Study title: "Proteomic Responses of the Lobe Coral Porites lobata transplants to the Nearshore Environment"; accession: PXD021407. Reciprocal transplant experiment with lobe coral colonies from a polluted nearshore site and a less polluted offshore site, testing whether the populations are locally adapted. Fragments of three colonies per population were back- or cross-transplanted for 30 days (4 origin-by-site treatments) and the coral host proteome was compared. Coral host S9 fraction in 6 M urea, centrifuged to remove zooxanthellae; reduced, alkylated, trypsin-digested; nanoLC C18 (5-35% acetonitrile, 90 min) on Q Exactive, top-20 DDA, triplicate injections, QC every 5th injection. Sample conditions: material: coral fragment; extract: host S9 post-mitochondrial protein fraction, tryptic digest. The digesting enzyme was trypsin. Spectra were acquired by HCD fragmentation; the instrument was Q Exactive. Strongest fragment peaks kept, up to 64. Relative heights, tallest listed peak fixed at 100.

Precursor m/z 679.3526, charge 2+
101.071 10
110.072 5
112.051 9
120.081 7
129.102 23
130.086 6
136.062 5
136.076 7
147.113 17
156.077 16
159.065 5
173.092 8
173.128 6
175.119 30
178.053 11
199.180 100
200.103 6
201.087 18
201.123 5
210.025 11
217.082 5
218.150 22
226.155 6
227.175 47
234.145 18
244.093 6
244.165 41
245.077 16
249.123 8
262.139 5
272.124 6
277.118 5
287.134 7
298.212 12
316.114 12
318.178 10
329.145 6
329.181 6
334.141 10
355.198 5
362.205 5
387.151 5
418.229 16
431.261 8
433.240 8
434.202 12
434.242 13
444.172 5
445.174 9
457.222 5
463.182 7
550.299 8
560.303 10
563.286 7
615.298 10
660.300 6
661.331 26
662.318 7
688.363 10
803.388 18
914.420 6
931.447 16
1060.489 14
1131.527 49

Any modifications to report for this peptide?
No reportable modification.

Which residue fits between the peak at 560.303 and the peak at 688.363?
The gap is 128.060, which matches glutamine (Q), residue mass 128.059.

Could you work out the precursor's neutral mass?
1356.691 Da, i.e. (m/z − 1.00728) × 2.

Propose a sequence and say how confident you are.
LIAEQDQSTQPK
Match confidence: almost certain

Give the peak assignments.
101.07: Imm-Q
129.10: y1-H2O
130.09: y1-NH3
147.11: y1
173.09: int. AE-CO
199.18: a2
201.09: int. AE
226.16: y2-H2O
227.18: b2
244.09: int. QD
244.17: y2
298.21: b3
329.15: int. AEQ
355.20: y3-NH3
444.17: int. AEQD
457.22: y8-H2O++
560.30: y5
688.36: y6
803.39: y7
914.42: y8-NH3
931.45: y8
1060.49: y9
1131.53: y10

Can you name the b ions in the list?
b2 and b3.

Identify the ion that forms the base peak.
Assignment for m/z 199.180: a2, i.e. the first 2 residues (LI), charge 1+, minus CO.

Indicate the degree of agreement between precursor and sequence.
Since the calculated m/z is 679.3515, the error works out to +1.6 ppm.